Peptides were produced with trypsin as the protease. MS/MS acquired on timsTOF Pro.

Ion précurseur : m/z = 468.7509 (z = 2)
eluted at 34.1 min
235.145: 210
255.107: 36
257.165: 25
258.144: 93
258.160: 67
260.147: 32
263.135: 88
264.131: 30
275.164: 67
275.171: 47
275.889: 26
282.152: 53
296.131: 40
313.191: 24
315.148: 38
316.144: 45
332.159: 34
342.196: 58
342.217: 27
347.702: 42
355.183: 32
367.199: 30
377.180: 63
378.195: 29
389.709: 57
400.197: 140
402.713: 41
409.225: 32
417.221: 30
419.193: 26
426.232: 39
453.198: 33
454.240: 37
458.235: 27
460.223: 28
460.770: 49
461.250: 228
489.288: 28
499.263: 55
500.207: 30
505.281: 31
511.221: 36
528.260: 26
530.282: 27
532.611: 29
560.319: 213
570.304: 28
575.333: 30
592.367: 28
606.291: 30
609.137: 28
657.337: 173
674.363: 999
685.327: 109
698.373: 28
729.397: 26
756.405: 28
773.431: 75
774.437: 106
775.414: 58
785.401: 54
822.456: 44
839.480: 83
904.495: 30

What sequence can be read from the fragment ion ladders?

The precursor is at m/z 468.7509, its charge is 2+, and its neutral mass is 935.487 Da.

y-ion ladder, read starting at the C-terminus, from H2O plus a proton (19.018):
y2 275.171: +256.153 = a gap that could be K + Q
y3 461.250: +186.079 = W
y4 560.319: +99.069 = V
y5 674.363: +114.044 = N
y6 773.431: +99.068 = V
Last y ion to MH+: 163.06 = Y

Together the steps give YVNVW<gap 256.153>, with each open stretch written as its mass.

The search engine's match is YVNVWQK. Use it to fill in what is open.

QK accounts for the 256.153 gap (calc. 256.154).
Its calculated mass is 935.487 Da, and the precursor gives 935.487.

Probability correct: 99%
Fragment ions:
275.171  y2
461.250  y3
560.319  y4
674.363  y5
773.431  y6
377.180  b3
258.144  y2-NH3
657.337  y5-NH3
756.405  y6-NH3
458.235  b4-H2O
235.145  a2
315.148  int(WQ)
400.197  int(NVW)
499.263  int(VNVW)
528.260  int(NVWQ)